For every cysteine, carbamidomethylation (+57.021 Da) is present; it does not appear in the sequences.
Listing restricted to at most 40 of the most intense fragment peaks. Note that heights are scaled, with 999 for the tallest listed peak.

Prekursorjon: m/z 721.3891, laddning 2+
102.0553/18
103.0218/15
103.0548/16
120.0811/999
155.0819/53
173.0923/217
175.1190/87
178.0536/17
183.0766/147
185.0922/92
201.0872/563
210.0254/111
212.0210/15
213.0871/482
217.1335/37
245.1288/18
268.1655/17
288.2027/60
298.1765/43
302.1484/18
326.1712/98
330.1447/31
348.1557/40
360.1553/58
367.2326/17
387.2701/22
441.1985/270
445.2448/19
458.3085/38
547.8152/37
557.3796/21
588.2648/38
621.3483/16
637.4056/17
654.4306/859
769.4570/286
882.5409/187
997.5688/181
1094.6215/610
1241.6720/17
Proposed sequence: EAFPDIDPVAVLR
Confidence: secure, 99%
Calculated monoisotopic mass: 1440.7613 Da; Mass error: +1.6 ppm; Backbone bonds with an ion: 11 of 12; Organism: Leishmania tarentolae; Neutral mass: 1440.764 Da
Peak assignments:
102.0553/18 a1
103.0218/15 n/a
103.0548/16 n/a
120.0811/999 imm F
155.0819/53 n/a
173.0923/217 a2
175.1190/87 y1
178.0536/17 n/a
183.0766/147 b2-H2O
185.0922/92 internal PD-CO
201.0872/563 b2
210.0254/111 n/a
212.0210/15 n/a
213.0871/482 internal PD
217.1335/37 internal FP-CO
245.1288/18 internal FP
268.1655/17 internal PVA
288.2027/60 y2
298.1765/43 n/a
302.1484/18 n/a
326.1712/98 internal PDI
330.1447/31 b3-H2O
348.1557/40 b3
360.1553/58 internal FPD
367.2326/17 internal PVAV
387.2701/22 y3
441.1985/270 internal PDID
445.2448/19 n/a
458.3085/38 y4
547.8152/37 y10^2
557.3796/21 y5
588.2648/38 n/a
621.3483/16 y11^2
637.4056/17 y6-NH3
654.4306/859 y6
769.4570/286 y7
882.5409/187 y8
997.5688/181 y9
1094.6215/610 y10
1241.6720/17 n/a

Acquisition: Organisms in this study: Leishmania tarentolae and Trypanosoma cruzi cruzi. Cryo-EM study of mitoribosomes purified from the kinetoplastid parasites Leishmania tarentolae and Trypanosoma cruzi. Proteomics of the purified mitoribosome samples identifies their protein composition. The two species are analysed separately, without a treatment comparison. Protease used: trypsin. Source instrument: Q Exactive.